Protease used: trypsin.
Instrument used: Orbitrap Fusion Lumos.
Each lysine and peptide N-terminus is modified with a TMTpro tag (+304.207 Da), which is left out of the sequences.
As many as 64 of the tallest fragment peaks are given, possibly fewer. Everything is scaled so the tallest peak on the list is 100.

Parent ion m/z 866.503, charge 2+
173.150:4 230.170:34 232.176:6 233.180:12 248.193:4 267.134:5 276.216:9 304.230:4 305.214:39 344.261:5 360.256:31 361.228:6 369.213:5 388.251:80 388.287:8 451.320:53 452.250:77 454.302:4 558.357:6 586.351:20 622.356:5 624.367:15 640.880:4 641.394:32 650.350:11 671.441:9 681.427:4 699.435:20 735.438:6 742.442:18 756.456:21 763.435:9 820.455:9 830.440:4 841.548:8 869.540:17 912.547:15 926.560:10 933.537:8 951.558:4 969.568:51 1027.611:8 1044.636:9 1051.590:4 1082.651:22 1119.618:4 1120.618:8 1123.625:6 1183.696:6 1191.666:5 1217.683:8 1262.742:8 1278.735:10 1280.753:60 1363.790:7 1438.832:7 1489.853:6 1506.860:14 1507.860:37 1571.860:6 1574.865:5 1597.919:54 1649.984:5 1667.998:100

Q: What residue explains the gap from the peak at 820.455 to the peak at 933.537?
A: That is a gap of 113.082, so it matches leucine or isoleucine (L/I) (residue mass 113.084).

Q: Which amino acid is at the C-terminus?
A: Lysine (K).

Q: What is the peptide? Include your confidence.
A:
1. M(ox)PTLGLGTW(kyn)K	highly likely, 90%

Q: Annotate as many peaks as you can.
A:
mz,ion
452.250,b1
1280.753,y9
451.320,y1
969.568,y6
305.214,intact tag
641.394,y2
1082.651,y7
756.456,b5-CH4SO
699.435,b4-CH4SO
586.351,b3-CH4SO
742.442,y3
869.540,b6-CH4SO
624.367,y2-NH3
912.547,y5
650.350,b3
926.560,b7-CH4SO
820.455,b5
763.435,b4
1217.683,b9-CH4SO
1027.611,b8-CH4SO
1262.742,y9-H2O
933.537,b6
1183.696,y8
735.438,a4
369.213,int(PTLG)
622.356,a3
640.880,y9++
951.558,y6-H2O

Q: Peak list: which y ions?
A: y1, y2, y3, y5, y6, y7, y8 and y9.